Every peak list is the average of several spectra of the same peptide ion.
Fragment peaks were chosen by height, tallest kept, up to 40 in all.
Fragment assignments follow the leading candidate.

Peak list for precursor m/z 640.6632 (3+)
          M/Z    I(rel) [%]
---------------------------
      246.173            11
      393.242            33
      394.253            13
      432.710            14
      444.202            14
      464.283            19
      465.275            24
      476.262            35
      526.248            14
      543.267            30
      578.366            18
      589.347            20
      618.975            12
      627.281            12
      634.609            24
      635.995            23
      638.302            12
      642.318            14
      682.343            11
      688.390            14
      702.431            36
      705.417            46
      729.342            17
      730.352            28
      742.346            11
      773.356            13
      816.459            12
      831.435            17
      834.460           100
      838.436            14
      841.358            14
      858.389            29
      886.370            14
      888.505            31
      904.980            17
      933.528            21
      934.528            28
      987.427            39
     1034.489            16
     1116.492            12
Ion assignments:
246.173: y2
393.242: y3
444.202: b4
464.283: y4
526.248: b5-NH3
543.267: b5
688.390: y6-NH3
705.417: y6
729.342: b6
730.352: y12-NH3++
816.459: y7-H2O
834.460: y7
841.358: b7-NH3
858.389: b7
933.528: y8
987.427: b8
Top hit: LSQDVWEEVEQLAFVK [high, 99%]
Mods: none; Monoisotopic mass: 1918.9676 Da; Explained intensity: 50%; Backbone bonds with an ion: 10 of 15; Order not fixed by the main ion series: L1-D4, Q11-L12, V15-K16

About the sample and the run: Sampled organism(s): Zea mays. Tandem mass spectra were obtained by CID.